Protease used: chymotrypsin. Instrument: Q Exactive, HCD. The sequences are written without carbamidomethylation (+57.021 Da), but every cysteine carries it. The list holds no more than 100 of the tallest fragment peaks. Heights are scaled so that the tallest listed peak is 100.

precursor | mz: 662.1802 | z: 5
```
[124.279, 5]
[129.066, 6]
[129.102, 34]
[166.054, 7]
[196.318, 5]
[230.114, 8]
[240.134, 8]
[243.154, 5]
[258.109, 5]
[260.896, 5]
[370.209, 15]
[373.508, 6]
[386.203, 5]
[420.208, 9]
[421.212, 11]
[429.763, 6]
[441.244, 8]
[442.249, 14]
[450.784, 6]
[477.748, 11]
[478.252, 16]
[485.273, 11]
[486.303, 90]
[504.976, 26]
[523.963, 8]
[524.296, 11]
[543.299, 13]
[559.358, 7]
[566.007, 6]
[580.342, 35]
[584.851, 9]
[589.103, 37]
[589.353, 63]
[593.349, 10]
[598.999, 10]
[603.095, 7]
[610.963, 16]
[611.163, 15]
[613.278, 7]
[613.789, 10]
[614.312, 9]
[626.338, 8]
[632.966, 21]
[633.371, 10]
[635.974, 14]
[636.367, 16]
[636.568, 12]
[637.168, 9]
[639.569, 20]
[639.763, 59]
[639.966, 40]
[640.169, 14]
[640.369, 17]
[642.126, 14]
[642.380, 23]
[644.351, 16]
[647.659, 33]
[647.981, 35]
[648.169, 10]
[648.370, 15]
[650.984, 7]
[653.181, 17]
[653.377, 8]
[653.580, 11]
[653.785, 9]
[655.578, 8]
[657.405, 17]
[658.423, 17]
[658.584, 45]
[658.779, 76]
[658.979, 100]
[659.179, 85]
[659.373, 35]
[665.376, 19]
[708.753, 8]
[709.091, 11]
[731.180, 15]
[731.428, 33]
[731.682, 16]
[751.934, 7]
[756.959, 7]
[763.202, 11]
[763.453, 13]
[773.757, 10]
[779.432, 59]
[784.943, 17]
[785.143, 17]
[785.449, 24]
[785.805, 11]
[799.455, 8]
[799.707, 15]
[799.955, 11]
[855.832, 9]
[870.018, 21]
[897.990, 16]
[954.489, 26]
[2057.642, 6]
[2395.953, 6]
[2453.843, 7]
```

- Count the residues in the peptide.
  It contains 31 residues.

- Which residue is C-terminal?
  Leucine or isoleucine, L/I.

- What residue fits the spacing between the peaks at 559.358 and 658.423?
  The residue matching the gap of 99.065 is valine (V), residue mass 99.068.

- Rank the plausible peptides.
  AGEKVEKPDTKEKKPEAKKVDAGGKVKKGNL - 99%

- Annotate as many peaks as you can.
  - 658.98: parent-NH3^5 isotope
- 486.30: y10^2
- 659.18: parent-NH3^5 2nd isotope
- 658.78: parent-NH3^5
- 779.43: b21^3
- 658.58: parent-H2O^5
- 580.34: y17^3
- 504.98: y15^3
- 954.49: b9
- 785.45: b14^2 isotope
- 870.02: y17^2
- 665.38: b18^3
- 785.14: y22^3
- 784.94: b14^2
- 657.41: y13^2
- 658.42: y6
- 897.99: b16^2
- 636.57: y29^5
- 477.75: b9^2
- 709.09: y20^3 isotope
- 485.27: b5
- 593.35: y12^2
- 599.00: b16^3
- 614.31: b6
- 855.83: y24^3
- 230.11: a3
- 708.75: y20^3
- 756.96: y15^2
- 559.36: y5
- 450.78: y9^2
- 129.07: b2
- 386.20: b4
- 258.11: b3